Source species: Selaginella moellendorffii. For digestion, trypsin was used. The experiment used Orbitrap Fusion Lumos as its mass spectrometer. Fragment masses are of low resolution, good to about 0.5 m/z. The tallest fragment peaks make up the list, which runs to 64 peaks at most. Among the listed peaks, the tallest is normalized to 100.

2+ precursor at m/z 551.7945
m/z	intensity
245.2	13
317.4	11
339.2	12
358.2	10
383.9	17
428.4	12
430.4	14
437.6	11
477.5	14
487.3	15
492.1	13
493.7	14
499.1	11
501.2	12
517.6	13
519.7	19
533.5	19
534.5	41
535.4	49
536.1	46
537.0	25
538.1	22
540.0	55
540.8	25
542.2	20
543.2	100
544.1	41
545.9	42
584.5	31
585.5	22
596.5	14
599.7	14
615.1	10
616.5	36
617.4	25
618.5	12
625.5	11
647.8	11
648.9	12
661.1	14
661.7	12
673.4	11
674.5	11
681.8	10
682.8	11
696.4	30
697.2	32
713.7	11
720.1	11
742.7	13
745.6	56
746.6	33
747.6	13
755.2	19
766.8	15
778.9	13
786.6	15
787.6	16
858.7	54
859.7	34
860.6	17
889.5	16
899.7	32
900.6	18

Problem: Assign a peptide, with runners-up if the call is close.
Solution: DELEWLLGK, 0.99

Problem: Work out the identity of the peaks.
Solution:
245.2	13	b2
317.4	11	y3
339.2	12	none
358.2	10	b3
383.9	17	none
428.4	12	none
430.4	14	y4
437.6	11	none
477.5	14	none
487.3	15	b4
492.1	13	none
493.7	14	none
499.1	11	none
501.2	12	none
517.6	13	none
519.7	19	none
533.5	19	none
534.5	41	none
535.4	49	none
536.1	46	none
537.0	25	none
538.1	22	none
540.0	55	none
540.8	25	none
542.2	20	none
543.2	100	precursor-H2O++
544.1	41	none
545.9	42	none
584.5	31	none
585.5	22	none
596.5	14	none
599.7	14	none
615.1	10	none
616.5	36	y5
617.4	25	none
618.5	12	none
625.5	11	none
647.8	11	none
648.9	12	none
661.1	14	none
661.7	12	none
673.4	11	b5
674.5	11	none
681.8	10	none
682.8	11	none
696.4	30	none
697.2	32	none
713.7	11	none
720.1	11	none
742.7	13	none
745.6	56	y6
746.6	33	y6 13C
747.6	13	none
755.2	19	none
766.8	15	none
778.9	13	none
786.6	15	b6
787.6	16	none
858.7	54	y7
859.7	34	y7 13C
860.6	17	none
889.5	16	none
899.7	32	b7
900.6	18	b7 13C

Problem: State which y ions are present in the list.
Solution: y3, y4, y5, y6 and y7.

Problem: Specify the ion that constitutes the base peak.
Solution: That's precursor-H2O++ at m/z 543.2, in other words the whole peptide after loss of water.